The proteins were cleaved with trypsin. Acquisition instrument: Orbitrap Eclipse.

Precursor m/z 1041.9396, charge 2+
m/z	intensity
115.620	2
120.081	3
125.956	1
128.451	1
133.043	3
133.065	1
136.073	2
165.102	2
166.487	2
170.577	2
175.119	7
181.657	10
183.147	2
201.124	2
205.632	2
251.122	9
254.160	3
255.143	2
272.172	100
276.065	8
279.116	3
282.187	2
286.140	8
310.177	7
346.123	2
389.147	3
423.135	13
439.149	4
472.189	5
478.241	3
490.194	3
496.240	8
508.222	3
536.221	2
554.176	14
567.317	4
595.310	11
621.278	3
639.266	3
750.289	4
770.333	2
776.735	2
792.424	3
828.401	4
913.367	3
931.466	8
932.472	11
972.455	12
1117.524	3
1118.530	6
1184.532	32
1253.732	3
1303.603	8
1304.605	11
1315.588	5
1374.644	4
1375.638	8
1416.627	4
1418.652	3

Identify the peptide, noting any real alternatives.
MFC[+57.0215]DITMPDGSPSWADPR
Estimated confidence: 99%

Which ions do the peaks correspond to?
y1 +R 175.12
y2 +P 272.17
y7 828.40
y9 +GS 972.46
y11 +PD 1184.53
y12 +M 1315.59
y13 +T 1416.63
b2 +MF 279.12
b3 +C[+57.0215] 439.15
b4 +D 554.18
y2-H2O 254.16
y2-NH3 255.14
b6-H2O 750.29
a2 251.12
int(C[+57.0215]D) 276.07
int(C[+57.0215]DI) 389.15
int(FC[+57.0215]D) 423.14
int(C[+57.0215]DIT) 490.19
int(FC[+57.0215]DI) 536.22
imm. F 120.08
imm. C(cam) 133.04

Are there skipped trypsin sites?
None were missed.